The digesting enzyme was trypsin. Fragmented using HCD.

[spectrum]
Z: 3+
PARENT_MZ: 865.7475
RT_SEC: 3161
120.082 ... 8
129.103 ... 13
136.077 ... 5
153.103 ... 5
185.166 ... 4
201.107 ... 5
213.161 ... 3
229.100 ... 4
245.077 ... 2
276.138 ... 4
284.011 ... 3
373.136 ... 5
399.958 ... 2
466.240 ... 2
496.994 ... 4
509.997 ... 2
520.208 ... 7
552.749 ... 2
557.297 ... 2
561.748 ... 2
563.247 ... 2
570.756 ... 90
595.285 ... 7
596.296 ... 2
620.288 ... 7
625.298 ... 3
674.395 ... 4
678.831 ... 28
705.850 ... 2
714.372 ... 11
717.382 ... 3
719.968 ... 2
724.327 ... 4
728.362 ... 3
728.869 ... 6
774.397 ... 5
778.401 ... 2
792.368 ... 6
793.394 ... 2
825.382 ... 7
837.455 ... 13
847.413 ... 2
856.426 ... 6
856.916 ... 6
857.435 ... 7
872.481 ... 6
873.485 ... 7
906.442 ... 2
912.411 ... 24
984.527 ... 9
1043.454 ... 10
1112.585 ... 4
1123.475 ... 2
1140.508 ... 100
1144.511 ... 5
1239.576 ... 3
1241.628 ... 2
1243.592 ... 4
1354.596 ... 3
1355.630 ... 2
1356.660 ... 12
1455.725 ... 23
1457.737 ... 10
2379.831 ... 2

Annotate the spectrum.
466.240,y_3 +QYR
595.285,y_4 +E
724.327,y_5 +E
825.382,y_6 +T
912.411,y_7 +S
1043.454,y_8 +M
1140.508,y_9 +P
570.756,y_9 2+
1239.576,y_10 +V
620.288,y_10 2+
1354.596,y_11 +D
213.161,b_2 +VL
674.395,b_6
837.455,b_7 +Y
984.527,b_8 +F
1112.585,b_9 +Q
1241.628,b_10 +E
1356.660,b_11 +D
678.831,b_11 2+
1455.725,b_12 +V
728.362,b_12 2+
1123.475,y_9-NH3
561.748,y_9-H2O 2+
185.166,a_2
201.107,int PM-CO
229.100,int PM
245.077,int ED
276.138,int FQ
373.136,int QED
520.208,int FQED
120.082,imm(F)
136.077,imm(Y)

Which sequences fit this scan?
1. VLKFDAYFQEDVPMSTEEQYR | almost certain, 99%

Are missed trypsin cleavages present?
The peptide has 1, after K3.

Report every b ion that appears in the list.
b2, b6, b7, b8, b9, b10, b11 and b12.

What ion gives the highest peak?
The ion observed at m/z 1140.508 is y_9. It represents the last 9 residues (PMSTEEQYR), charge 1+.